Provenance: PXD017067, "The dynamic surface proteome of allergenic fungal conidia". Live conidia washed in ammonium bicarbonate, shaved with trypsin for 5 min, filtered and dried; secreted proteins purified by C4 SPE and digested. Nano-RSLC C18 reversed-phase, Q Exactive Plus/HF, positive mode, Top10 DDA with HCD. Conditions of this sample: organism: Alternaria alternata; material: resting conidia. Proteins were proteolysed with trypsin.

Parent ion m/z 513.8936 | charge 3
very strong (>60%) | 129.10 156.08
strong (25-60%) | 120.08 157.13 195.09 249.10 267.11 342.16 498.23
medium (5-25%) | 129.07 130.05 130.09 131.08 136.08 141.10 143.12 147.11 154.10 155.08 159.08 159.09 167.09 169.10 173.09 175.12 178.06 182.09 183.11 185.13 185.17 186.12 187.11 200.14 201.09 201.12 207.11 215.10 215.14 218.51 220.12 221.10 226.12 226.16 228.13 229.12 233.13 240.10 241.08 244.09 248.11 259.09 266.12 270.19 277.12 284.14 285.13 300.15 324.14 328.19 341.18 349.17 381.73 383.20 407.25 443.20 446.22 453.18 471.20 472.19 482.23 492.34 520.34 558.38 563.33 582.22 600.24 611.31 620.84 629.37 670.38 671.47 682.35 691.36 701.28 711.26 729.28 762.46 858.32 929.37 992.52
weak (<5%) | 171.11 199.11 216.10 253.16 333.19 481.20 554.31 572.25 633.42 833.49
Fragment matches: y1 +H (156.08), y2 +Q (284.14), y3 +V (383.20), y4 +D (498.23), y5 +I (611.31), y6 +A (682.35), b2 +GH (195.09), b3 +F (342.16), b4 +E (471.20), b5 +E (600.24), b6 +E (729.28), b7 +E (858.32), b8 +A (929.37), y2-H2O (266.12), y2-NH3 (267.11), y4-NH3 (481.20), b3-H2O (324.14), a2 (167.09), a4 (443.20), a5 (572.25), a6 (701.28), internal AID (300.15), internal IDV (328.19), immonium F (120.08)
Potential peptides:
1. GHFEEEEAIDVQH [confident]
PTMs: none
Chemical formula: C66H94N18O25
Calculated mass: 1538.6638 Da
Precursor mass error: -3.1 ppm
Matched intensity: 40%
Observed mass: 1538.659 Da
Peptide ends: one end was not made by the enzyme
Order not fixed by the main ion series: G1-H2